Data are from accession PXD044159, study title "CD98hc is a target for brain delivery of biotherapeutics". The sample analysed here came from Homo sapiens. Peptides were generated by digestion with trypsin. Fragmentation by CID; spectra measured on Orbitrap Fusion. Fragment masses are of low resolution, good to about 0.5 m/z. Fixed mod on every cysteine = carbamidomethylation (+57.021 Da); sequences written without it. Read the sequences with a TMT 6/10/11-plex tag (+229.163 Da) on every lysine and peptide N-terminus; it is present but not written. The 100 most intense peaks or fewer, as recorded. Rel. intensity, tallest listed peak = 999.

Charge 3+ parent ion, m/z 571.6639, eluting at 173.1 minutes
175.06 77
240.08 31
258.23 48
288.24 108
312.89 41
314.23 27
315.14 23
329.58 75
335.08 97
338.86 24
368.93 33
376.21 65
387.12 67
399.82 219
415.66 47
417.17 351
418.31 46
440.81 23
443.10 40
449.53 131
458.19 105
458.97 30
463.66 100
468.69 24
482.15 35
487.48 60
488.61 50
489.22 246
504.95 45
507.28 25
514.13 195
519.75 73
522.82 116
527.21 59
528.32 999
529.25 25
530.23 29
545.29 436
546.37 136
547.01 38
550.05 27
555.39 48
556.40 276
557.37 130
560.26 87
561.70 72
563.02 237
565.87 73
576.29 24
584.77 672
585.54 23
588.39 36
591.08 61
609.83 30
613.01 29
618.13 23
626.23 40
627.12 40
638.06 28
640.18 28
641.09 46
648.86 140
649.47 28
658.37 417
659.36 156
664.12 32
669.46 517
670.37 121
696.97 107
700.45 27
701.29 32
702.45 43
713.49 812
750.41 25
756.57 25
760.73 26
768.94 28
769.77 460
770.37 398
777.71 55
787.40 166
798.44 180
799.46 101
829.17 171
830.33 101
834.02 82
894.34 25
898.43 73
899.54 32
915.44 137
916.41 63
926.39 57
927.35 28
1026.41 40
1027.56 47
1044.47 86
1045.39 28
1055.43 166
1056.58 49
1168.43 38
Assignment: VNLLEQELQELR (prob. 99%)
PTMs: only the fixed ones
Formula: C72[13C]4H130N19[15N]O24
Calculated mass: 1711.9671 Da
Protein: Leucine zipper putative tumor suppressor 1 (LZTS1, Q9Y250)
Species: Homo sapiens
Order not fixed by the main ion series: V1-L3
What each peak is:
m/z 175.06: y1
m/z 288.24: y2
m/z 399.82: b5++
m/z 417.17: y3
m/z 418.31: y3 M+1
m/z 458.19: y7++
m/z 463.66: b6++
m/z 522.82: y8++
m/z 528.32: a3 or b7++
m/z 545.29: y4
m/z 546.37: y4 M+1
m/z 556.40: b3
m/z 557.37: b3 M+1
m/z 584.77: b8++
m/z 648.86: b9++
m/z 658.37: y5
m/z 659.36: y5 M+1
m/z 669.46: b4
m/z 670.37: b4 M+1
m/z 713.49: b10++
m/z 769.77: b11++
m/z 787.40: y6
m/z 798.44: b5
m/z 799.46: b5 M+1
m/z 915.44: y7
m/z 916.41: y7 M+1
m/z 1044.47: y8
m/z 1045.39: y8 M+1
m/z 1055.43: b7
m/z 1056.58: b7 M+1